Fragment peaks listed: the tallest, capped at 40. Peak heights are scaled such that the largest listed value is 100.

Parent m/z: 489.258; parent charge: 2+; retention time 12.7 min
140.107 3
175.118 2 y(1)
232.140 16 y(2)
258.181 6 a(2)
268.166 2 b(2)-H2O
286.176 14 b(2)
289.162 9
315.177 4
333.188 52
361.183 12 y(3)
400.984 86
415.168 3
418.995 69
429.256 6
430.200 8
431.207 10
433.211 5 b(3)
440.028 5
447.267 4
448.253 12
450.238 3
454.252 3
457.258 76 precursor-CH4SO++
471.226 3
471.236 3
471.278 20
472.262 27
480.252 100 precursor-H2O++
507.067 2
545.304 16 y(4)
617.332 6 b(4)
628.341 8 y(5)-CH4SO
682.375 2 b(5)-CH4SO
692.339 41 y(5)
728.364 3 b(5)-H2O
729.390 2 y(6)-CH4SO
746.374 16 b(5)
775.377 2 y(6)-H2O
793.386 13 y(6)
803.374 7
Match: K[Propionyl]TM[Oxidation]K[Propionyl]EGR
Estimated confidence: 0.80
Runners-up: [Propionyl]-KTM[Oxidation]K[Propionyl]EGR (0.05)
Protein match: Large ribosomal subunit protein eL42 (rpl44e, A0A060HUA7)

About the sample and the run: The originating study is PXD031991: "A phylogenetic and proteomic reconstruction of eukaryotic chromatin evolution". Recorded for this sample: organism: Acanthamoeba castellanii; extract: acid-extracted histones. Proteins were digested with trypsin. Instrument and fragmentation method: Orbitrap Fusion Lumos, CID.